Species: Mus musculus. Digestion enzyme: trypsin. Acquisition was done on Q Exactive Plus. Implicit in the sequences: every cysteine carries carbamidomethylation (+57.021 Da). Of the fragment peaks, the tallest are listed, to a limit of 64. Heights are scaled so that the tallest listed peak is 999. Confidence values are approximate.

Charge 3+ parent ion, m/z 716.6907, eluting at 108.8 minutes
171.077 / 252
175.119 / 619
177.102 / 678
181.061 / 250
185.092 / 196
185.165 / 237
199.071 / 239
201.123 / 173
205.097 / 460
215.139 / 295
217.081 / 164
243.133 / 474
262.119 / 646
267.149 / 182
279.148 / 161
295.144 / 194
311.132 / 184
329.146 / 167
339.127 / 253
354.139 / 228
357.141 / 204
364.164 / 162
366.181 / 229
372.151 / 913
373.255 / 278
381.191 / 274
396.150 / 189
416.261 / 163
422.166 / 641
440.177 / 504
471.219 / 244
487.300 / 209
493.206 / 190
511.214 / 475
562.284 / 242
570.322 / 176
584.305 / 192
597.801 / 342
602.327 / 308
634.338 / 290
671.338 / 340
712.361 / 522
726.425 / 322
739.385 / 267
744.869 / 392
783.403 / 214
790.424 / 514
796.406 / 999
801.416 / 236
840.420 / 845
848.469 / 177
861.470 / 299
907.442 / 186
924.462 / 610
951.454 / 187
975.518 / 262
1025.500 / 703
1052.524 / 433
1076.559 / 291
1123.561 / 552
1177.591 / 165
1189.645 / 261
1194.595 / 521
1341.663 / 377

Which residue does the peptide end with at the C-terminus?
R, arginine.

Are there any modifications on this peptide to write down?
No, none to report.

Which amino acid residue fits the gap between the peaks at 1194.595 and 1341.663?
The spacing of 147.068 matches phenylalanine (F), whose residue mass is 147.068.

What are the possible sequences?
#1 ESGTTALFFAAQQGHNDVVR | 99%

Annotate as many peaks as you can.
y7 796.406, b10 1025.500, y1 175.119, y8 924.462, y10 1123.561, y11 1194.595, y9 1052.524, y13++ 744.869, y12 1341.663, y11++ 597.801, y12++ 671.338, y5 602.327, y3 373.255, y6 739.385, y10++ 562.284, b2-H2O 199.071, y14++ 801.416, int FFA 366.181, b4-H2O 357.141, y8-NH3 907.442, int NDV 329.146, b2 217.081
Probably mixed in: GFGFGQGAGALVHSE, 2+, precursor 717.34. Ions: b2 205.097, b3 262.119, y3 372.151, y4 471.219, y5 584.305, y7 712.361, y8 783.403, y9 840.420